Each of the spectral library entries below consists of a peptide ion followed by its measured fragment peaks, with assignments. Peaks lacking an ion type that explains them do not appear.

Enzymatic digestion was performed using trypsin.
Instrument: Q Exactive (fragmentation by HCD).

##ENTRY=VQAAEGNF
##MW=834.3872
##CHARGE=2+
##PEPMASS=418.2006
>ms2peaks
72.082 [69] "V immonium"
84.045 [14] "E-H2O immonium"
87.056 [11] "N immonium"
101.071 [11] "Q immonium"
102.055 [6] "E immonium"
120.081 [100] "F immonium"
166.086 [44] "y(1)"
211.108 [10] "b(2)-NH3"
228.134 [26] "b(2)"
280.128 [6] "y(2)"
299.171 [22] "b(3)"
370.208 [12] "b(4)"
How sure: very likely

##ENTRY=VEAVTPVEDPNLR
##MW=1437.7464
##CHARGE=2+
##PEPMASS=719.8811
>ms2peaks
143.118 [4] "internal AV-CO"
171.113 [6] "internal AV"
175.119 [5] "y(1)"
201.087 [6] "internal EA"
201.123 [20] "a(2)"
229.118 [39] "b(2)"
272.160 [10] "a(3)"
300.155 [60] "b(3)"
371.230 [13] "a(4)"
399.223 [12] "b(4)"
401.201 [13] "internal EAVT"
470.248 [23] "y(8)^2"
482.262 [9] "b(5)-H2O"
499.298 [43] "y(4)"
520.772 [15] "y(9)^2"
614.325 [7] "y(5)"
743.368 [10] "y(6)"
842.440 [5] "y(7)"
939.487 [100] "y(8)"
1040.535 [47] "y(9)"
1139.605 [7] "y(10)"
1210.640 [8] "y(11)"
How sure: near certain

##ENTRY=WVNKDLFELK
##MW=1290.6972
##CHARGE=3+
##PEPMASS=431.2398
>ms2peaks
102.055 [17] "E immonium"
120.081 [85] "F immonium"
129.102 [82] "y(1)-H2O"
130.086 [33] "y(1)-NH3"
147.113 [66] "y(1)"
159.091 [100] "W immonium"
214.119 [12] "internal VN"
242.185 [9] "y(2)-H2O"
243.144 [10] "internal NK"
249.123 [8] "internal FE-CO"
258.160 [30] "a(2)"
260.196 [71] "y(2)"
277.118 [14] "internal FE"
313.649 [17] "b(5)-NH3^2"
358.171 [9] "internal NKD"
371.229 [26] "y(3)-H2O"
389.238 [18] "y(3)"
425.564 [27] "p-NH3^3"
446.760 [13] "y(7)^2"
495.269 [9] "y(8)-NH3^2"
503.781 [37] "y(8)^2"
536.306 [59] "y(4)"
544.801 [11] "y(9)-NH3^2"
553.316 [43] "y(9)^2"
626.292 [28] "b(5)-NH3"
643.318 [11] "b(5)"
649.392 [29] "y(5)"
739.374 [8] "b(6)-NH3"
764.417 [47] "y(6)"
892.509 [19] "y(7)"
How sure: near certain

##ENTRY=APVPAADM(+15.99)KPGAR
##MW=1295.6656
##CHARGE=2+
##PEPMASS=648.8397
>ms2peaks
141.102 [10] "a(2)"
169.097 [31] "b(2)"
169.133 [2] "internal PV-CO"
175.119 [10] "y(1)"
197.128 [2] "internal PV"
226.155 [2] "internal KP"
240.133 [3] "internal PAA"
240.169 [3] "a(3)"
246.156 [3] "y(2)"
250.155 [2] "b(3)-H2O"
268.165 [13] "b(3)"
355.160 [3] "internal PAAD"
365.217 [2] "b(4)"
400.229 [7] "y(4)"
466.733 [2] "y(9)^2"
483.261 [22] "y(10)-CH4SO^2"
506.258 [3] "y(10)-H2O^2"
515.261 [100] "y(10)^2"
532.796 [2] "y(11)-CH4SO^2"
564.794 [6] "y(11)^2"
611.361 [2] "y(6)-CH4SO"
613.321 [3] "y(12)^2"
616.838 [13] "p-CH4SO^2"
675.361 [5] "y(6)"
790.386 [3] "y(7)"
861.417 [4] "y(8)"
932.466 [6] "y(9)"
965.515 [11] "y(10)-CH4SO"
1029.518 [55] "y(10)"
1128.578 [5] "y(11)"
How sure: near certain

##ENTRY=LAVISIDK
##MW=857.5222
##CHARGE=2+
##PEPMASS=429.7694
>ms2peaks
72.081 [39] "V immonium"
84.081 [7] "K-NH3 immonium"
86.097 [100] "L/I immonium"
129.102 [8] "y(1)-H2O"
130.086 [5] "y(1)-NH3"
143.118 [6] "internal AV-CO"
147.113 [8] "y(1)"
157.133 [21] "a(2)"
171.112 [3] "internal AV"
173.128 [29] "internal IS-CO"
183.112 [2] "internal IS-H2O"
185.128 [19] "b(2)"
185.165 [9] "internal VI-CO"
201.123 [21] "internal IS"
213.159 [5] "internal VI"
229.117 [7] "internal ID"
262.139 [5] "y(2)"
284.196 [3] "b(3)"
375.224 [2] "y(3)"
462.256 [8] "y(4)"
575.341 [8] "y(5)"
674.407 [11] "y(6)"
745.450 [5] "y(7)"
How sure: near certain